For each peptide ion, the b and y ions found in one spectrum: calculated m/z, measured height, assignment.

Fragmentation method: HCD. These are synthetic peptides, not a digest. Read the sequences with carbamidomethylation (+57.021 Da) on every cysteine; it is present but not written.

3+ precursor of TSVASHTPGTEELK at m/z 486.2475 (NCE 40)
147.113|70% (y1)
189.087|50% (b2)
260.197|45% (y2)
288.155|4% (b3)
292.145|3% (b6^2)
387.206|16% (y7^2)
389.239|14% (y3)
506.259|14% (y9^2)
518.282|9% (y4)
549.775|5% (y10^2)
583.283|13% (b6)
585.293|7% (y11^2)
619.330|7% (y5)
634.828|3% (y12^2)
676.351|16% (y6)
684.331|8% (b7)
773.404|100% (y7)
874.452|28% (y8)
1011.511|3% (y9)
1098.543|3% (y10)

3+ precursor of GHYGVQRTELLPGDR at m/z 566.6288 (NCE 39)
175.119|43% (y1)
195.088|100% (b2)
222.614|2% (y4^2)
290.146|1% (y2)
347.167|3% (y3)
358.151|10% (b3)
399.704|1% (b7^2)
400.219|1% (y7^2)
415.172|2% (b4)
444.220|29% (y4)
450.228|1% (b8^2)
514.241|1% (b5)
514.749|3% (b9^2)
528.793|2% (y9^2)
557.304|8% (y5)
571.291|1% (b10^2)
592.823|3% (y10^2)
642.357|3% (y11^2)
670.388|7% (y6)
670.868|34% (y12^2)
676.359|1% (b12^2)
752.399|57% (y13^2)
799.431|3% (y7)
900.479|7% (y8)
1028.491|1% (b9)
1141.575|1% (b10)
1184.638|1% (y10)

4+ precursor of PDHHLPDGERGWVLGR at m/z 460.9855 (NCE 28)
175.119|1% (y1)
213.087|4% (b2)
232.140|1% (y2)
244.106|7% (b4^2)
300.648|16% (b5^2)
345.224|3% (y3)
349.174|1% (b6^2)
350.146|5% (b3)
406.688|1% (b7^2)
414.551|45% (y11^3)
422.251|1% (y7^2)
444.293|1% (y4)
452.246|3% (y12^3)
466.550|1% (b12^3)
486.772|1% (y8^2)
487.205|28% (b4)
497.932|4% (y13^3)
515.283|26% (y9^2)
543.618|10% (y14^3)
572.797|17% (y10^2)
581.961|10% (y15^3)
600.289|8% (b5)
621.323|100% (y11^2)
677.865|5% (y12^2)
687.394|1% (y6)
699.321|1% (b12^2)
746.394|4% (y13^2)

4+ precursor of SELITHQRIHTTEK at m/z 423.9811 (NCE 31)
147.113|17% (y1)
217.082|36% (b2)
239.629|1% (y4^2)
276.155|5% (y2)
308.158|1% (y5^2)
330.166|3% (b3)
377.203|6% (y3)
383.876|12% (y9^3)
417.558|29% (y10^3)
442.751|3% (y7^2)
443.250|3% (b4)
455.253|19% (y11^3)
478.251|10% (y4)
492.948|28% (y12^3)
506.780|17% (y8^2)
535.962|1% (y13^3)
575.310|33% (y9^2)
615.310|4% (y5)
625.834|100% (y10^2)
682.376|26% (y11^2)
728.394|2% (y6)
738.918|1% (y12^2)
1012.553|3% (y8)

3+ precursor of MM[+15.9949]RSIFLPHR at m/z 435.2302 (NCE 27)
156.593|1% (y2^2)
175.119|16% (y1)
205.119|23% (y3^2)
261.612|3% (b4^2)
261.661|2% (y4^2)
312.178|8% (y2)
318.154|3% (b5^2)
335.195|1% (y5^2)
391.688|6% (b6^2)
409.231|100% (y3)
448.230|1% (b7^2)
513.304|1% (y8^2)
522.216|3% (b4)
522.315|11% (y4)
586.821|7% (y9^2)
635.300|17% (b5)
669.383|11% (y5)
782.369|34% (b6)
895.453|5% (b7)

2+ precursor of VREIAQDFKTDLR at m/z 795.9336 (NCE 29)
175.119|7% (y1)
256.177|2% (b2)
288.203|100% (y2)
385.219|2% (b3)
403.230|1% (y3)
498.303|1% (b4)
504.278|1% (y4)
569.341|1% (b5)
594.822|1% (b10^2)
652.336|2% (b11^2)
697.399|2% (b6)
708.878|1% (b12^2)
746.399|1% (y12^2)
779.441|21% (y6)
812.426|25% (b7)
894.468|2% (y7)
959.495|2% (b8)
1022.527|1% (y8)
1087.589|1% (b9)
1093.564|2% (y9)
1206.648|2% (y10)
1303.664|57% (b11)
1335.690|4% (y11)
1416.748|3% (b12)

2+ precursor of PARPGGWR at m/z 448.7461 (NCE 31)
169.097|16% (b2)
175.119|78% (y1)
286.651|6% (y5^2)
325.198|38% (b3)
361.690|6% (b7^2)
364.701|11% (y6^2)
536.294|9% (b6)
572.294|100% (y5)
722.373|27% (b7)

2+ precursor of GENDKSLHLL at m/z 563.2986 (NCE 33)
132.102|5% (y1)
187.071|26% (b2)
245.186|27% (y2)
301.114|5% (b3)
355.732|3% (y6^2)
382.245|21% (y3)
413.245|4% (y7^2)
416.141|8% (b4)
441.209|100% (b8^2)
470.267|11% (y8^2)
495.329|4% (y4)
497.751|18% (b9^2)
534.788|2% (y9^2)
544.236|5% (b5)
582.361|13% (y5)
631.268|6% (b6)
710.456|12% (y6)
744.352|44% (b7)
825.483|12% (y7)
881.411|54% (b8)
939.526|13% (y8)
994.495|2% (b9)

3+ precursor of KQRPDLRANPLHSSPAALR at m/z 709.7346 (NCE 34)
175.119|69% (y1)
257.161|4% (b2)
413.262|15% (b3)
419.730|10% (y8^2)
447.767|7% (b7^2)
524.799|6% (y10^2)
527.330|10% (y5)
625.342|57% (b5)
701.394|20% (y7)
713.905|7% (b12^2)
751.931|100% (y14^2)
838.453|21% (y8)
849.463|9% (b15^2)
857.971|26% (y16^2)
920.500|13% (b17^2)
977.042|10% (b18^2)
1048.590|8% (y10)

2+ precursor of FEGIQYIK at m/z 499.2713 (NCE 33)
147.113|36% (y1)
260.197|13% (y2)
277.118|41% (b2)
334.140|15% (b3)
423.260|18% (y3)
447.224|2% (b4)
551.319|17% (y4)
664.403|5% (y5)
721.424|100% (y6)
850.467|33% (y7)

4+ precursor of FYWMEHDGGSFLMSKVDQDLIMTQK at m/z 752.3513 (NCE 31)
147.113|34% (y1)
275.171|31% (y2)
311.139|70% (b2)
376.219|89% (y3)
497.218|13% (b3)
507.260|100% (y4)
620.344|57% (y5)
659.855|23% (y11^2)
703.371|40% (y12^2)
733.428|34% (y6)
750.701|17% (y20^3)
757.301|3% (b5)
768.892|52% (y13^2)
793.716|9% (y21^3)
825.434|27% (y14^2)
837.396|21% (y22^3)
848.455|24% (y7)
898.968|7% (y15^2)
899.422|76% (y23^3)
953.777|17% (y24^3)
954.097|32% (b24^3)
970.995|4% (y17^2)
976.513|22% (y8)
999.505|15% (y18^2)
1057.019|20% (y19^2)
1091.540|65% (y9)
1123.430|6% (b9)
1137.485|11% (b19^2)
1190.609|71% (y10)
1210.462|16% (b10)
1255.590|3% (y22^2)
1318.703|8% (y11)
1357.531|9% (b11)
1405.736|17% (y12)
1470.615|4% (b12)
1536.776|6% (y13)

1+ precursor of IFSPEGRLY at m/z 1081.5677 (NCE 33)
261.160|8% (b2)
295.165|5% (y2)
348.192|8% (b3)
451.266|9% (y3)
508.288|100% (y4)
734.383|29% (y6)
787.410|78% (b7)
821.415|15% (y7)
900.494|22% (b8)
968.484|7% (y8)